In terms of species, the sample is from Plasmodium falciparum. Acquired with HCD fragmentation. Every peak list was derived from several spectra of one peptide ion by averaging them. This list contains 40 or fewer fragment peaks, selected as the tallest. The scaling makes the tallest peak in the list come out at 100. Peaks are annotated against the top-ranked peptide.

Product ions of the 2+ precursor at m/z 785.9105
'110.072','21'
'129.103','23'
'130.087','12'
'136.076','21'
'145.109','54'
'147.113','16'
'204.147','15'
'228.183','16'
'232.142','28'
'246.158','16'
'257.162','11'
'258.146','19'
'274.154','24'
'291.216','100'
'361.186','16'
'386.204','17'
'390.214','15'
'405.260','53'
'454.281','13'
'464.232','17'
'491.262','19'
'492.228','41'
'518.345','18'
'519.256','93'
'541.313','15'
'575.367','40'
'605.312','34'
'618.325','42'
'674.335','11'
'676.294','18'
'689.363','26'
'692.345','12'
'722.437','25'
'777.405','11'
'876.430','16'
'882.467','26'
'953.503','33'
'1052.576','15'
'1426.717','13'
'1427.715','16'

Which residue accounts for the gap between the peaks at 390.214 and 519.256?
The distance between the peaks is 129.042, which fits the residue mass of glutamate (E), 129.043.

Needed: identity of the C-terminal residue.
That is lysine (K).

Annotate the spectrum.
291.216 = y_1, 405.260 = y_2, 518.345 = y_3, 575.367 = y_4, 722.437 = y_5, 882.467 = y_6, 953.503 = y_7, 1052.576 = y_8, 232.142 = b_1, 390.214 = b_3, 519.256 = b_4, 618.325 = b_5, 689.363 = b_6, 204.147 = a_1, 491.262 = a_4, 777.405 = p-NH3 2+, 145.109 = cleaved tag

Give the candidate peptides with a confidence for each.
[iTRAQ4plex]-STGEVAC[Carbamidomethyl]FGLNK[iTRAQ4plex] [0.99]

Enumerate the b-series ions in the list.
b1, b3, b4, b5 and b6.

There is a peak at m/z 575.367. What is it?
m/z 575.367 corresponds to y_4, i.e. the last 4 residues (GLNK), charge 1+.